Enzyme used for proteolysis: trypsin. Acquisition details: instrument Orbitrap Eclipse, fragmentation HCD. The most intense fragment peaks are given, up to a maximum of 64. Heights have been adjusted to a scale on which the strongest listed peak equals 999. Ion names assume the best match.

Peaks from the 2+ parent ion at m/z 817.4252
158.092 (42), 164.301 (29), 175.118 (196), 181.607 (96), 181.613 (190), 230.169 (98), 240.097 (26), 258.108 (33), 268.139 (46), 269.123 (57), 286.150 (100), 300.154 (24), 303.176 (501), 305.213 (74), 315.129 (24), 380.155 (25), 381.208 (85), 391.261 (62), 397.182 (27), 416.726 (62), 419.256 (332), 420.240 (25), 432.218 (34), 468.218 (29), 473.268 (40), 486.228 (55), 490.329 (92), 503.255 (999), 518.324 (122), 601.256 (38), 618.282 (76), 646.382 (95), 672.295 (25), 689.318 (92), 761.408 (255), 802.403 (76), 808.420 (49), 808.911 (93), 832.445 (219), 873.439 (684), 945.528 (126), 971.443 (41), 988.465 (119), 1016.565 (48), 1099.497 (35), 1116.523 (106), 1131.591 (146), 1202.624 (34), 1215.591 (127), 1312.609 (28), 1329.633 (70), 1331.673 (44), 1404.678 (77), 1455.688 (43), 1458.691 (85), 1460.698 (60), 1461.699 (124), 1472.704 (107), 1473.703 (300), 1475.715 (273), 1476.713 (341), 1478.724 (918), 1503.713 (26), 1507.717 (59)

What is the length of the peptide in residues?
12 residues in total.

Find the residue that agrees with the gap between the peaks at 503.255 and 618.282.
The gap comes to 115.027. The residue that fits is aspartate (D), residue mass 115.027.

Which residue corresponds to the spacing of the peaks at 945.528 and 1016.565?
Observed difference: 71.037. Matching residue: alanine (A). Residue mass: 71.037.

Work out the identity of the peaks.
503.26 -> y4; 873.44 -> y8; 303.18 -> y2; 419.26 -> b1; 761.41 -> b4; 832.45 -> b5; 175.12 -> y1; 1131.59 -> b8; 1215.59 -> y11; 945.53 -> b6; 518.32 -> b2; 988.47 -> y9; 1116.52 -> y10; 286.15 -> y2-NH3; 646.38 -> b3; 808.91 -> parent-NH3(2+); 689.32 -> y6; 490.33 -> a2; 802.40 -> y7; 618.28 -> y5; 305.21 -> tag ion; 391.26 -> a1; 486.23 -> y4-NH3; 808.42 -> parent-H2O(2+); 1016.57 -> b7; 1331.67 -> b10; 158.09 -> y1-NH3; 971.44 -> y9-NH3; 601.26 -> y5-NH3; 1099.50 -> y10-NH3; 432.22 -> y3; 1202.62 -> b9; 258.11 -> EQ internal; 240.10 -> EQ-H2O internal; 672.30 -> y6-NH3; 300.15 -> DAI internal; 315.13 -> QDA internal

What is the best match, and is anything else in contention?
{"(tmtpro)-NVQDAIADAEQR": "99%"}

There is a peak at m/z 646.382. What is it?
The signal at m/z 646.382 is annotated b3: the first 3 residues (NVQ), charge 1+.

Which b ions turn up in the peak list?
b1, b2, b3, b4, b5, b6, b7, b8, b9 and b10.

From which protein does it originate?
Keratin, type II cytoskeletal 2 epidermal (KRT2, P35908), residues 419 to 430.